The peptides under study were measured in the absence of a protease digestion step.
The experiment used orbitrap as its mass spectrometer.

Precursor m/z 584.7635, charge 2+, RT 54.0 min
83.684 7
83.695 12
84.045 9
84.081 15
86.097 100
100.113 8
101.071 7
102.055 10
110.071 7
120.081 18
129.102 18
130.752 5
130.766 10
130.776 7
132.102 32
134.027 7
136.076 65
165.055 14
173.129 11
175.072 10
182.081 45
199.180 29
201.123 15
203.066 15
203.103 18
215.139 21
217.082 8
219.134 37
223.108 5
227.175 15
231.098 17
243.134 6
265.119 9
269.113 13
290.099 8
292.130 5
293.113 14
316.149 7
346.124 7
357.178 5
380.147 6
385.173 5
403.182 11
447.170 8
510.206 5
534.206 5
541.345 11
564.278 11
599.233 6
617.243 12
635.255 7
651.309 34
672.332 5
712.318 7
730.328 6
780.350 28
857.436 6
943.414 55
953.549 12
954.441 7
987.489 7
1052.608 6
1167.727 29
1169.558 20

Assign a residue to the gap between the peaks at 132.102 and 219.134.
gap=87.032; residue=serine (S); residue mass=87.032

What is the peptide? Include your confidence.
TEDTSTLSDSL, 0.99

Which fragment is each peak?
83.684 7 ?
83.695 12 ?
84.045 9 imm E-H2O
84.081 15 ?
86.097 100 imm L/I
100.113 8 ?
101.071 7 ?
102.055 10 imm E
110.071 7 ?
120.081 18 ?
129.102 18 ?
130.752 5 ?
130.766 10 ?
130.776 7 ?
132.102 32 y1
134.027 7 ?
136.076 65 ?
165.055 14 ?
173.129 11 ?
175.072 10 ?
182.081 45 ?
199.180 29 ?
201.123 15 y2-H2O
203.066 15 ?
203.103 18 a2
215.139 21 ?
217.082 8 ?
219.134 37 y2
223.108 5 ?
227.175 15 ?
231.098 17 b2
243.134 6 ?
265.119 9 ?
269.113 13 ?
290.099 8 internal SDS
292.130 5 ?
293.113 14 ?
316.149 7 y3-H2O
346.124 7 b3
357.178 5 ?
380.147 6 ?
385.173 5 ?
403.182 11 y4-H2O
447.170 8 b4
510.206 5 ?
534.206 5 b5
541.345 11 ?
564.278 11 ?
599.233 6 ?
617.243 12 b6-H2O
635.255 7 b6
651.309 34 ?
672.332 5 ?
712.318 7 ?
730.328 6 b7-H2O
780.350 28 ?
857.436 6 ?
943.414 55 ?
953.549 12 ?
954.441 7 ?
987.489 7 ?
1052.608 6 ?
1167.727 29 ?
1169.558 20 ?